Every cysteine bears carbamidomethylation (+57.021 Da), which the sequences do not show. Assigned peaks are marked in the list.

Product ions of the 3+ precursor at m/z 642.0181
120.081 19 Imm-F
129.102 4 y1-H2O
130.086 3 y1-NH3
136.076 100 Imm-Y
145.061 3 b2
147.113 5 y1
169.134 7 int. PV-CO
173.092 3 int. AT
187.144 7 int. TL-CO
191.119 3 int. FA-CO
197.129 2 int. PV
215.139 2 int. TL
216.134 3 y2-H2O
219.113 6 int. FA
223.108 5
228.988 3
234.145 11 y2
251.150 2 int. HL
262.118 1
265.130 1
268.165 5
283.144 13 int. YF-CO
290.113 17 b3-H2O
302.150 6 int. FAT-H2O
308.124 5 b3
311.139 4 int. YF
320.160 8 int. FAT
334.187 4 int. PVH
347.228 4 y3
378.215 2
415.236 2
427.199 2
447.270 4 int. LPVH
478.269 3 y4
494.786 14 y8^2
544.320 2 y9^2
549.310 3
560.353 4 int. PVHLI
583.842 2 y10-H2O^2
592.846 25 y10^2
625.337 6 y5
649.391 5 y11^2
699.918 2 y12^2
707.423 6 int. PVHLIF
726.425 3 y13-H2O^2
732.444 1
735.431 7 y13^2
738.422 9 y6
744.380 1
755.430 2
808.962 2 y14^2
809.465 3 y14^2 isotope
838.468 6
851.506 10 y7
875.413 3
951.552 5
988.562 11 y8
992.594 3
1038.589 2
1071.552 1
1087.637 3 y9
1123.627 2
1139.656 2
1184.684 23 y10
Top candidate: GSYFATLPVHLIFMLSK - 0.99
Modifications: none
Elemental formula: C93H142N20O22S
Calculated monoisotopic mass: 1923.0328 Da
Error: -0.2 ppm
Bond coverage: 15 of 16
Observed mass: 1923.032 Da
Order not fixed by the main ion series: G1-S2

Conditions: Conditions of this sample: organism: Metallosphaera javensis; material: whole cells; treatment: none (host monoculture). The protease here was trypsin. Acquisition details: instrument Orbitrap Exploris 480, fragmentation HCD.